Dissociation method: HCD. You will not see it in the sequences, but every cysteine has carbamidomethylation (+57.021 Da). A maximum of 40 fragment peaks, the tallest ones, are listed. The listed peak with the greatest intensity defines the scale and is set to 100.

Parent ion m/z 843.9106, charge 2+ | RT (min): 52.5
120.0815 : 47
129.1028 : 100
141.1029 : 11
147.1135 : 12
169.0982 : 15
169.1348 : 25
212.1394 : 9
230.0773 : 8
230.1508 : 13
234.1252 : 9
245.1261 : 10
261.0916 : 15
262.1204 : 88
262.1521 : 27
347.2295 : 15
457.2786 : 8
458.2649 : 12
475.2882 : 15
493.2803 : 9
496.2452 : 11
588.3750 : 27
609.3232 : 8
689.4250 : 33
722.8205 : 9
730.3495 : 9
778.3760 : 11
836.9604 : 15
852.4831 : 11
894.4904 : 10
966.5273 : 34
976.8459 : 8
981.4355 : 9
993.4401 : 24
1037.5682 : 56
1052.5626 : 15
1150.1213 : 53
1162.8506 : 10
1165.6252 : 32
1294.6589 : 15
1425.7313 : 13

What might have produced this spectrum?
1. FNMEQANYTIQSLK - 90%

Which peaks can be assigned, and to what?
120.0815,immonium F
129.1028,y1-H2O
147.1135,y1
234.1252,a2
261.0916,internal ME
262.1204,b2
347.2295,y3
457.2786,y4-H2O
458.2649,y4-NH3
475.2882,y4
588.3750,y5
689.4250,y6
852.4831,y7
966.5273,y8
1037.5682,y9
1165.6252,y10
1294.6589,y11
1425.7313,y12

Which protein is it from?
Charged multivesicular body protein 5 (CHMP5, Q9NZZ3), residues 87 to 100.

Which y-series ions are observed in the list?
y1, y3, y4, y5, y6, y7, y8, y9, y10, y11 and y12.

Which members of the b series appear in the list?
b2.